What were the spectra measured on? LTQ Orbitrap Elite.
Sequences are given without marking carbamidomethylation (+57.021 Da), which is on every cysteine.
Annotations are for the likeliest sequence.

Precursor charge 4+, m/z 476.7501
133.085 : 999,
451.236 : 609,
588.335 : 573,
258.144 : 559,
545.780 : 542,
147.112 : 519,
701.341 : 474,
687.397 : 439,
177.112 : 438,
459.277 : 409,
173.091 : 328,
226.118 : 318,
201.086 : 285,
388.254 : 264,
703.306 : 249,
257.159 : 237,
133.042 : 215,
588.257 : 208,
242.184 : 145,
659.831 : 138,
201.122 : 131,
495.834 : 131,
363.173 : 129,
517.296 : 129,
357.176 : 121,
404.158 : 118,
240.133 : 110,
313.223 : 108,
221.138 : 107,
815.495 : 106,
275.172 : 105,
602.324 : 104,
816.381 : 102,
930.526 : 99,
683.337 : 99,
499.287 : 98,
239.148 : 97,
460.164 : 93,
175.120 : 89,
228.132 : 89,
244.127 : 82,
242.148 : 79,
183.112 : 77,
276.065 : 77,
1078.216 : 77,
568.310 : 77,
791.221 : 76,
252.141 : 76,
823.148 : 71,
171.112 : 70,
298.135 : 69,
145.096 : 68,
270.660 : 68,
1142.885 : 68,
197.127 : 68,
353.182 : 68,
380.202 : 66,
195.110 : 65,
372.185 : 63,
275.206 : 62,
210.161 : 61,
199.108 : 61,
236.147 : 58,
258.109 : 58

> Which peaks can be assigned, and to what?
y1 147.112
y2 275.172
y3 388.254
y4 517.296
y5 588.335
y6 687.397
y7 815.495
y8 930.526
y9 2+ 545.780
y10 2+ 602.324
y11 2+ 659.831
b2 242.184
b3 313.223
b5 499.287
b7 701.341
y2-H2O 257.159
y2-NH3 258.144
b6-H2O 568.310
b7-H2O 683.337
AEG internal 258.109
CDK internal 404.158
imm C(cam) 133.042

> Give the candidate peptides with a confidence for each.
LKAEGSDLCDKVAEIQK - 99%

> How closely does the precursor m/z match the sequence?
Error -0.4 ppm vs. calculated m/z 476.7503.

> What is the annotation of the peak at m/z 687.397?
Peak m/z 687.397 -> y6: the last 6 residues (VAEIQK), charge 1+.

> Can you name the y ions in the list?
y1, y2, y3, y4, y5, y6, y7, y8, y9, y10 and y11.